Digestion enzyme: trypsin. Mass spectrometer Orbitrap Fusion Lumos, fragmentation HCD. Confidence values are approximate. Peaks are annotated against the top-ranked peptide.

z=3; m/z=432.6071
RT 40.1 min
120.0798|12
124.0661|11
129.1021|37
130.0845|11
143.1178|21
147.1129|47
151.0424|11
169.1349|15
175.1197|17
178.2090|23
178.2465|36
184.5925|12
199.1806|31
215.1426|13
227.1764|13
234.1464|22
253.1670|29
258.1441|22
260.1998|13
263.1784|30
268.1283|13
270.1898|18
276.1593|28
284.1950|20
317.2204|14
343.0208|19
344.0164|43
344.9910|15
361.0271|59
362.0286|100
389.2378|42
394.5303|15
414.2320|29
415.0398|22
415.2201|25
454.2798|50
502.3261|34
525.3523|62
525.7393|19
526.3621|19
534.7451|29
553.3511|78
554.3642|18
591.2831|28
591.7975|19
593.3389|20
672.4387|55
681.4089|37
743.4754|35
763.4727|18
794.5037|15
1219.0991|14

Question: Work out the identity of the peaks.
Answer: 147.1129 (y1); 276.1593 (y2); 389.2378 (y3); 502.3261 (y4); 672.4387 (y6); 743.4754 (y7); 270.1898 (b2); 454.2798 (b4); 553.3511 (b5); 681.4089 (b7); 794.5037 (b8); 129.1021 (y1-H2O); 130.0845 (y1-NH3); 258.1441 (y2-H2O); 253.1670 (b2-NH3); 175.1197 (b3-H2O^2); 525.3523 (a5)

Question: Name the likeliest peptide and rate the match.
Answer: LRPSVAGLLLEK [0.99]

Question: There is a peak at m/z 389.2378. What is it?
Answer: Ion: y3. m/z: 389.2378. Corresponds to the last 3 residues (LEK), charge 1+.